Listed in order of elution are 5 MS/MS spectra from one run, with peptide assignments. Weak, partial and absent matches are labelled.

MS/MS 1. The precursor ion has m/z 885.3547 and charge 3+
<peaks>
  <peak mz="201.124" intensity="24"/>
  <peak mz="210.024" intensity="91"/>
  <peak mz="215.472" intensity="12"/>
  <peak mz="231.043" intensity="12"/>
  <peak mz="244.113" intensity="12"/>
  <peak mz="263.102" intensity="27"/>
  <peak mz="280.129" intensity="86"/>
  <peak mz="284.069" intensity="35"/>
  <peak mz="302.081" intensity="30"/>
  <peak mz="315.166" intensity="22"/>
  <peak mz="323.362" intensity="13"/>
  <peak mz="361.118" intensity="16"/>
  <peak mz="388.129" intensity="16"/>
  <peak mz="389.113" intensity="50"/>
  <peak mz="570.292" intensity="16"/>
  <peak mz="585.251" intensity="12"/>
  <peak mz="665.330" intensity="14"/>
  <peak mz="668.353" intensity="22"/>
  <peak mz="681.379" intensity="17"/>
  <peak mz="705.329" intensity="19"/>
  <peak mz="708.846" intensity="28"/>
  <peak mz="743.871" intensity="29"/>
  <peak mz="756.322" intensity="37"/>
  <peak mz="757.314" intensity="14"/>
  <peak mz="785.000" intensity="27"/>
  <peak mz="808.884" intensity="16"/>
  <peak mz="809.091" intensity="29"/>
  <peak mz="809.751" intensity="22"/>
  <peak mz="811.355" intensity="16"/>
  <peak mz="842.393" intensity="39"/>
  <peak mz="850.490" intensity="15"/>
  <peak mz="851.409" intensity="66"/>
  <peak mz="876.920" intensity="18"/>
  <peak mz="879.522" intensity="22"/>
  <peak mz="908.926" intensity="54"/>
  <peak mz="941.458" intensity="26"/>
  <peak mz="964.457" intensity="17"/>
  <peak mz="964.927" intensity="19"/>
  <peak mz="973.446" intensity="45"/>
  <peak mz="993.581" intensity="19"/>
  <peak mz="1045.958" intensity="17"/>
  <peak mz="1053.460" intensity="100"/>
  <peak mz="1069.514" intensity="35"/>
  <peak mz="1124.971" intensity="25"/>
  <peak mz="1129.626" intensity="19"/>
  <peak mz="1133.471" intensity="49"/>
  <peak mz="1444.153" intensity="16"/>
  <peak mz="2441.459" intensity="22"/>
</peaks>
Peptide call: C(pyrocam)SASC(cam)C(cam)EDSQASMKQVHQC(cam)IER [likely]
Matched peaks: 705.329 y5 | 842.393 y6 | 941.458 y7 | 1069.514 y8 | 743.871 y12²⁺ | 851.409 y14²⁺ | 908.926 y15²⁺ | 973.446 y16²⁺ | 1053.460 y17²⁺ | 1133.471 y18²⁺ | 785.000 y19³⁺ | 231.043 b2 | 302.081 b3 | 389.113 b4 | 964.927 y16-NH3²⁺ | 1124.971 y18-NH3²⁺ | 284.069 b3-H2O | 361.118 a4

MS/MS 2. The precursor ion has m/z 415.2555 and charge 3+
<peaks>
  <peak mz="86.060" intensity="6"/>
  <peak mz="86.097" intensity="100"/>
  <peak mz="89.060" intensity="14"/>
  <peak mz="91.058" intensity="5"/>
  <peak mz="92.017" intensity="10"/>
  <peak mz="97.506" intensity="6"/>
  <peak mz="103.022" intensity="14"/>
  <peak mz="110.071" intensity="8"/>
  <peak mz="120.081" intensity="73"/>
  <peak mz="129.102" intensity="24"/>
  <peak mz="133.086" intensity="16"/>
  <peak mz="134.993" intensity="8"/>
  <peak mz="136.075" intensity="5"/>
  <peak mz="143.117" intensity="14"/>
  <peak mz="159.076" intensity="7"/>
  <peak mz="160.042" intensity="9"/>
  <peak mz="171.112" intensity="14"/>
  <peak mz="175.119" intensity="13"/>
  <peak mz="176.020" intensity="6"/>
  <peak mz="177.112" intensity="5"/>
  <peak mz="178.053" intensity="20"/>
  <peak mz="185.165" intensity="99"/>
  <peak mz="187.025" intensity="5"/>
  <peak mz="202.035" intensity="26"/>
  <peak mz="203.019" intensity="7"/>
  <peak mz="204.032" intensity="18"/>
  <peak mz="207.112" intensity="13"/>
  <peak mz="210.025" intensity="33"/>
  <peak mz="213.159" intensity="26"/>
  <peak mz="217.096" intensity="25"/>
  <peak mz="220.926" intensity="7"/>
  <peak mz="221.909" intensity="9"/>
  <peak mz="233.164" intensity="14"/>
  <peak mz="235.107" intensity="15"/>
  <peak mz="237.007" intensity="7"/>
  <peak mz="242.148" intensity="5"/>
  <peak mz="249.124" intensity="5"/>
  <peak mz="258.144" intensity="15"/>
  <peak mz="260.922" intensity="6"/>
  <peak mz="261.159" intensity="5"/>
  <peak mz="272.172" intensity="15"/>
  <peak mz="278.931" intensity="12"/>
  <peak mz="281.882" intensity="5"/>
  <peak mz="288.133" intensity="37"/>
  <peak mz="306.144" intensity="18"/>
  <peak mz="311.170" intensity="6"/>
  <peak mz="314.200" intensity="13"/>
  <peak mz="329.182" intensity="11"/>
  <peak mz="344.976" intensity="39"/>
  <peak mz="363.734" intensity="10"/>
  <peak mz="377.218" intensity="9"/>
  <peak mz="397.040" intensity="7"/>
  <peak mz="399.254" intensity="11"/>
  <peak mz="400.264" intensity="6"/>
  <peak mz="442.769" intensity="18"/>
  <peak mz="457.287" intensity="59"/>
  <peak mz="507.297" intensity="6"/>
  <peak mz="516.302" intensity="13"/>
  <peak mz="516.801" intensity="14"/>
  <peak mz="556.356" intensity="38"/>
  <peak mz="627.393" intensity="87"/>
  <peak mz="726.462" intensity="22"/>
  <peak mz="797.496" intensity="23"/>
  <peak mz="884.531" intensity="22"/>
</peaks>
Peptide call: VLFSAVAVGKPR [near certain]
Matched peaks: 175.119 y1 | 272.172 y2 | 400.264 y3 | 457.287 y4 | 556.356 y5 | 627.393 y6 | 314.200 y6²⁺ | 726.462 y7 | 363.734 y7²⁺ | 797.496 y8 | 399.254 y8²⁺ | 884.531 y9 | 442.769 y9²⁺ | 516.302 y10²⁺ | 213.159 b2 | 507.297 y10-H2O²⁺ | 185.165 a2 | 143.117 internal AV-CO | 159.076 internal SA | 171.112 internal AV | 207.112 internal FS-CO | 217.096 internal FS-H2O | 233.164 internal LF-CO | 235.107 internal FS | 242.148 internal AVA | 258.144 internal SAV | 261.159 internal LF | 288.133 internal FSA-H2O | 306.144 internal FSA | 329.182 internal SAVA | 86.097 imm L/I | 120.081 imm F | 516.801 y10²⁺+i

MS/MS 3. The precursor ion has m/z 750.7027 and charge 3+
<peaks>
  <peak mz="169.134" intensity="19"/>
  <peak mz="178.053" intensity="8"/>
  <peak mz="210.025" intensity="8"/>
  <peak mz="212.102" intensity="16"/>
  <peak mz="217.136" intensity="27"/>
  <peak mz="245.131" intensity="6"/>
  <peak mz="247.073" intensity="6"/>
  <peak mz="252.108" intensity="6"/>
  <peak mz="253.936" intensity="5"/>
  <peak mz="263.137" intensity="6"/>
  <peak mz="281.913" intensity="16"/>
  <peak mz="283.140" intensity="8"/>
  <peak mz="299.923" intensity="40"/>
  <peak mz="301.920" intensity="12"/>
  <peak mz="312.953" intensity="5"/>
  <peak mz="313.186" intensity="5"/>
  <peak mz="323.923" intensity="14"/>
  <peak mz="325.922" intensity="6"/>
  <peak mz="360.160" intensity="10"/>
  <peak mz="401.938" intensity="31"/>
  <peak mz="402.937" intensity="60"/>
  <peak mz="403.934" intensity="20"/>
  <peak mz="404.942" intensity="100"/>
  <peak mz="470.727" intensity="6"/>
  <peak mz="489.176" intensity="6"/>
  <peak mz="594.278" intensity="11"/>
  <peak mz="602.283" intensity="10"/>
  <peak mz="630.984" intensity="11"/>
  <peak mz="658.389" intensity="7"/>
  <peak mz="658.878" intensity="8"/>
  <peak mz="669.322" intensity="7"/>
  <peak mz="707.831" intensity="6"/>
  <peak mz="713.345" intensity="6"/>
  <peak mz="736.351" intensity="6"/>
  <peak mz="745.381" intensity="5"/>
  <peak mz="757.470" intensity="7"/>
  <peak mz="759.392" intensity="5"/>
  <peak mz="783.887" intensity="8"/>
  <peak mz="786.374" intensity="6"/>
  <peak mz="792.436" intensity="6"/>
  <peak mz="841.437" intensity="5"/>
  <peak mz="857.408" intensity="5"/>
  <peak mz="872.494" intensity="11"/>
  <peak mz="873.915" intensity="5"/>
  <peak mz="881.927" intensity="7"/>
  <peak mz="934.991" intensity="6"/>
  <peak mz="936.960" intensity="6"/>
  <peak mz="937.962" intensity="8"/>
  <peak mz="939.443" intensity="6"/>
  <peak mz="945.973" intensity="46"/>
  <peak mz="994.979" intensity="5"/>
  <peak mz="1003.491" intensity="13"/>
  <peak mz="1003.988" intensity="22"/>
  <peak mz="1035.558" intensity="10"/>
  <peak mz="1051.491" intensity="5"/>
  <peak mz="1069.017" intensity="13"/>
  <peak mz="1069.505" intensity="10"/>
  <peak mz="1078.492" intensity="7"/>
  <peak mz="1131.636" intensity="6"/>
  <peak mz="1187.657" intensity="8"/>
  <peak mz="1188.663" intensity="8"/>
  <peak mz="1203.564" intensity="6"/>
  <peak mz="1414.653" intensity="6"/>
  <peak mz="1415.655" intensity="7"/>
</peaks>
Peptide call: IMDPNIVGSEHYDVARGVQK + a sodium ion in place of a proton (+21.982 Da) (site open) [toss-up]
Matched peaks: 658.389 y6 | 757.470 y7 | 872.494 y8 | 1035.558 y9 | 783.887 y14²⁺ | 945.973 y17²⁺ | 630.984 y17³⁺ | 1003.491 y18²⁺ | 1069.017 y19²⁺ | 245.131 b2 | 360.160 b3 | 1078.492 b10 | 936.960 y17-H2O²⁺ | 994.979 y18-NH3²⁺ | 217.136 a2 | 1003.988 y18²⁺+i

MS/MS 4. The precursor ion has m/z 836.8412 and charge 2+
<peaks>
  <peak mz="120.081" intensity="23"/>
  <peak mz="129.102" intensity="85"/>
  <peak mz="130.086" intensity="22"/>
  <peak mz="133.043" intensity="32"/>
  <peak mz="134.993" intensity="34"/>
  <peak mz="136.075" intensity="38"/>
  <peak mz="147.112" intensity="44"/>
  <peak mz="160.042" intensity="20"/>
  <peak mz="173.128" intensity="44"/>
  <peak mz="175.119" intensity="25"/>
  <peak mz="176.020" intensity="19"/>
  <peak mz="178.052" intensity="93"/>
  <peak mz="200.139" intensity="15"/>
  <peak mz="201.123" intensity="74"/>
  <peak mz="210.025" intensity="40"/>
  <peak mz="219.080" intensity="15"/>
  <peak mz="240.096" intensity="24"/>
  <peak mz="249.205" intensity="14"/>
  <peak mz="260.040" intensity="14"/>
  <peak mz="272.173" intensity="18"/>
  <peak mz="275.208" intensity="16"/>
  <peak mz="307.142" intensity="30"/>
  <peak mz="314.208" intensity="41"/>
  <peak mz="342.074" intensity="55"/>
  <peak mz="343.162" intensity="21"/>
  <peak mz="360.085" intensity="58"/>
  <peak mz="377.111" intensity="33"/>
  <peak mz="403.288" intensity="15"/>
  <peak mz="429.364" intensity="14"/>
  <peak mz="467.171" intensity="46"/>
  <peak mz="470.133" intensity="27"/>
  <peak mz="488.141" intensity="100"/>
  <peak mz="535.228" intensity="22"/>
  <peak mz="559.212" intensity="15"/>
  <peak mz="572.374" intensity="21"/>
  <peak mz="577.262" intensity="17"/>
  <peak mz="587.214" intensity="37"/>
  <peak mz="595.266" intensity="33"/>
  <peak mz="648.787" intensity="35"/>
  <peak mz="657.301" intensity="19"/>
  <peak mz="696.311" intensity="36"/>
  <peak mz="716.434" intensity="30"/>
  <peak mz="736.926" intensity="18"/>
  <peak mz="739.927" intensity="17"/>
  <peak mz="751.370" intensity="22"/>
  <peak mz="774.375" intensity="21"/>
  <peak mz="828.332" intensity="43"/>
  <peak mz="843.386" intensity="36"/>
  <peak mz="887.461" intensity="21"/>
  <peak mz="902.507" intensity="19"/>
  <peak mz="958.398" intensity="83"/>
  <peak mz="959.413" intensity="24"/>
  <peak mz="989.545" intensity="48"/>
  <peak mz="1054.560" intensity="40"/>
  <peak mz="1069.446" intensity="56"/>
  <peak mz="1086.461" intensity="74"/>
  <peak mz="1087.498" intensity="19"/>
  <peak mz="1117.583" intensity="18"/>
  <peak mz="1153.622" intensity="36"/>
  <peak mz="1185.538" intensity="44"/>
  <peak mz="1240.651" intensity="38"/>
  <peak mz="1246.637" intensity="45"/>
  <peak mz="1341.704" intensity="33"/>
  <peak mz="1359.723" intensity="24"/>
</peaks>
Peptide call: C(pyrocam)SEQVQDFTKC(cam)C(cam)K [likely]
Matched peaks: 147.112 y1 | 307.142 y2 | 467.171 y3 | 595.266 y4 | 696.311 y5 | 843.386 y6 | 958.398 y7 | 1086.461 y8 | 1185.538 y9 | 657.301 y10²⁺ | 360.085 b3 | 488.141 b4 | 587.214 b5 | 129.102 y1-H2O | 130.086 y1-NH3 | 1069.446 y8-NH3 | 535.228 y8-NH3²⁺ | 648.787 y10-NH3²⁺ | 342.074 b3-H2O | 470.133 b4-H2O | 559.212 a5 | 828.332 precursor-NH3²⁺ | 343.162 internal VQD | 120.081 imm F | 133.043 imm C(cam)

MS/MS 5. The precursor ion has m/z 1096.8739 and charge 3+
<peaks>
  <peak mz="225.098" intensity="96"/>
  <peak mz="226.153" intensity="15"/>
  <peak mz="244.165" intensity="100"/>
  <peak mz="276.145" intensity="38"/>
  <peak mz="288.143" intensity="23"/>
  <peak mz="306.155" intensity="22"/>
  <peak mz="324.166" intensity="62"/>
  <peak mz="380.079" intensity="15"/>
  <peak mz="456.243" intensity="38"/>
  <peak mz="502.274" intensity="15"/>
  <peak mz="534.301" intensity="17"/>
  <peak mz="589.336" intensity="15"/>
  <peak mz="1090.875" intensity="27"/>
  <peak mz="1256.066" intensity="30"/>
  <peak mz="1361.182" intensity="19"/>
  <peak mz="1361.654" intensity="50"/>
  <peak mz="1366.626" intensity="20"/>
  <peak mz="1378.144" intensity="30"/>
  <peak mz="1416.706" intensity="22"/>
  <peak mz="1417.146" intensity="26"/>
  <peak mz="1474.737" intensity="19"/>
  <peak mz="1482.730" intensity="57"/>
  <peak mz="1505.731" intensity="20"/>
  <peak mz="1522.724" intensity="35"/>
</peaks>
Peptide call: HSVPLPTELSSEAKTKSESTSGATQFMPDPK as its M+1 isotope [toss-up]
Matched peaks: 244.165 y2 | 456.243 y4 | 1366.626 y13 | 1482.730 y28²⁺ | 225.098 b2 | 324.166 b3 | 534.301 b5 | 1522.724 b29²⁺ | 226.153 y2-H2O | 306.155 b3-H2O

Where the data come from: The study covers Homo sapiens and Mus musculus. Cleavage enzyme: trypsin. Data acquired on Q Exactive.